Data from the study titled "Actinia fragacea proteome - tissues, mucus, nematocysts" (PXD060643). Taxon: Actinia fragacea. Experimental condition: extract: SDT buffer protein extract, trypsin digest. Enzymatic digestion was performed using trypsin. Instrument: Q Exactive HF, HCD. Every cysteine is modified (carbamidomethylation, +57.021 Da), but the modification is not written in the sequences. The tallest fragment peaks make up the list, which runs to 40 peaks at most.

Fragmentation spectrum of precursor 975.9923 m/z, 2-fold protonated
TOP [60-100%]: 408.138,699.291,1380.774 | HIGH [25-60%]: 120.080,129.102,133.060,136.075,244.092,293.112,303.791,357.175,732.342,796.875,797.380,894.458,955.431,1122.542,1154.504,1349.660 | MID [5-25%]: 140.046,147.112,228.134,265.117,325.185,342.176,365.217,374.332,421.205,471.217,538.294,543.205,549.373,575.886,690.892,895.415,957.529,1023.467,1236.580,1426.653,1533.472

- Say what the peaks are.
  133.060: y1 +N, 421.205: b3 +KYE, 699.291: b5 +DY, 895.415: b7 +PV, 1023.467: b8 +Q, 1122.542: b9 +V, 1236.580: b10 +N, 1349.660: b11 +L, 796.875: b13 2+ +NE, 228.134: y2-H2O, 325.185: int(PVQ), 342.176: int(QVN), 357.175: int(LNE), 408.138: int(YED), 471.217: int(NLNE), 538.294: int(PVQVN), 136.075: immonium Y, 797.380: b13 2+ iso1

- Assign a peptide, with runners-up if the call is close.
  KYEDYPVQVNLNELLN (99%)

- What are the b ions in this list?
  b3, b5, b7, b8, b9, b10, b11 and b13.

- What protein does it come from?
  ZP domain-containing protein-like (LOC116286477, A0A6P8H8V9, Actinia tenebrosa), residues 188 to 203.

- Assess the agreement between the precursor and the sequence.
  The theoretical value, m/z 975.9940, yields a relative error of -1.7 ppm.

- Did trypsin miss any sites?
  Number missed: 1, directly after K1.